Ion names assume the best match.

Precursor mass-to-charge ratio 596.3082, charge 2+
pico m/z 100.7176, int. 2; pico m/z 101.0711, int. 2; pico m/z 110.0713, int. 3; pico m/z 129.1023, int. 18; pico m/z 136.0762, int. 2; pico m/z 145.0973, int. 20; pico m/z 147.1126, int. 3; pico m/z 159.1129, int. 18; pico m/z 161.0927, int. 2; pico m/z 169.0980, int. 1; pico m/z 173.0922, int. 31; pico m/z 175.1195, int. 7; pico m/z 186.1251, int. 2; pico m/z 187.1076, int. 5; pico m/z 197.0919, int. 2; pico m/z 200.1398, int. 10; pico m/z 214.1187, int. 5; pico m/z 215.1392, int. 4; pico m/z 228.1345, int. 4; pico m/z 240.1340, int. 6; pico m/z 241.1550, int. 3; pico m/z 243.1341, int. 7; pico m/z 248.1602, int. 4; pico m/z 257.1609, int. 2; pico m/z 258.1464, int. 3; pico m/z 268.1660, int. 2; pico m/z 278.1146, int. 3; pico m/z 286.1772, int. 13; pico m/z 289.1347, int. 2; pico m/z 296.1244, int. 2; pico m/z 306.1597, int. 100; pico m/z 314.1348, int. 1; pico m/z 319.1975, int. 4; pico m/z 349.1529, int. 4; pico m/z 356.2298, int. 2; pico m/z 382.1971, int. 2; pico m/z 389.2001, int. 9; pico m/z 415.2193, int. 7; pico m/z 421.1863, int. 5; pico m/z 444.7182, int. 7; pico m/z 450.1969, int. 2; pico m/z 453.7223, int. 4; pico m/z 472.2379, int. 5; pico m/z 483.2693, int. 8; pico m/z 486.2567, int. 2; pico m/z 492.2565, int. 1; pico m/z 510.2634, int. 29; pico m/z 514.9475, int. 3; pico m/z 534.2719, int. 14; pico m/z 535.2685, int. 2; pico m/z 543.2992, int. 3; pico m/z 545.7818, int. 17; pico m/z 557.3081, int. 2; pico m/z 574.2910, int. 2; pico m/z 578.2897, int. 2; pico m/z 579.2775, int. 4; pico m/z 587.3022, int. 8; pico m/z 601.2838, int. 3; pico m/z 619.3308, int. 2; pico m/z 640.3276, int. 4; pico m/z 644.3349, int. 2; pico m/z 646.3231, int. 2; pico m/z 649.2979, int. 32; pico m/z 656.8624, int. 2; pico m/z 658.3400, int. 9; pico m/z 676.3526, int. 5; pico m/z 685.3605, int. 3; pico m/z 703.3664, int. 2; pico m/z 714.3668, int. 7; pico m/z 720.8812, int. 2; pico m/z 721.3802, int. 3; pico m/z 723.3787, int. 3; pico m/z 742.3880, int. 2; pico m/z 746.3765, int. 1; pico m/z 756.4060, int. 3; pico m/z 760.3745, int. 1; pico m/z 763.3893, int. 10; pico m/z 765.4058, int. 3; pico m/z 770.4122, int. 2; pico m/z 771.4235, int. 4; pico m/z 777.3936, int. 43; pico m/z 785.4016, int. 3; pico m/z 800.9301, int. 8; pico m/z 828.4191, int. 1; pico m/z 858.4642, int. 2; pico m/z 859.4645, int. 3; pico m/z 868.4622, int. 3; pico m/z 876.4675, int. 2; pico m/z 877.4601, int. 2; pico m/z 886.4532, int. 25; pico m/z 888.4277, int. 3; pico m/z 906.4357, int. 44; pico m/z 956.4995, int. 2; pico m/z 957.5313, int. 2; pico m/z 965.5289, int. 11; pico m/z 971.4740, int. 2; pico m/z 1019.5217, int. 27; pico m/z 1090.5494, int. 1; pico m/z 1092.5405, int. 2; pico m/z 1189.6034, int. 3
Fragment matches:
mz,ion
145.0973,a2
173.0922,b2
175.1195,y1
215.1392,internal LE-CO
240.1340,internal EK-H2O
243.1341,internal LE
258.1464,internal EK
268.1660,b3-H2O
286.1772,b3
289.1347,y2-NH3
306.1597,y2
389.2001,y6^2+
415.2193,b4
421.1863,y3
444.7182,y7-H2O^2+
453.7223,y7^2+
472.2379,internal KDID
486.2567,internal LEKD
510.2634,y8^2+
534.2719,y4
545.7818,y9^2+
587.3022,p-H2O^2+
640.3276,b6-H2O
649.2979,y5
658.3400,b6
771.4235,b7
777.3936,y6
886.4532,b8
888.4277,y7-H2O
906.4357,y7
1019.5217,y8
1090.5494,y9
First choice: TALEKDIDMR
ID confidence: 0.99
Monoisotopic mass: 1190.5965 Da | Matched intensity: 68% | From protein: Glutamate dehydrogenase (Celly_1161, F0RFP1) | Location: 396-405 | Taxon: Cellulophaga lytica | Residues the ladder does not order: none
Another precursor seems to contribute: KGWPGNSTVTLTHSATK, charge 3, m/z 595.65; its peaks: y1 147.1126, b2 186.1251, y2 248.1602, y3 319.1975, y6 644.3349, y8 858.4642, y9 957.5313

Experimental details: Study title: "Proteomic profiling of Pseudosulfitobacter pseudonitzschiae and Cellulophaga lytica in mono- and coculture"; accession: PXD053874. Species in the dataset: Cellulophaga lytica and Pseudosulfitobacter pseudonitzschiae. Experimental condition: material: cells from agar colonies; medium: RMAR agar (1.2% agar). The enzyme used for digestion was trypsin. Instrument = Orbitrap Exploris 480; fragmentation = HCD.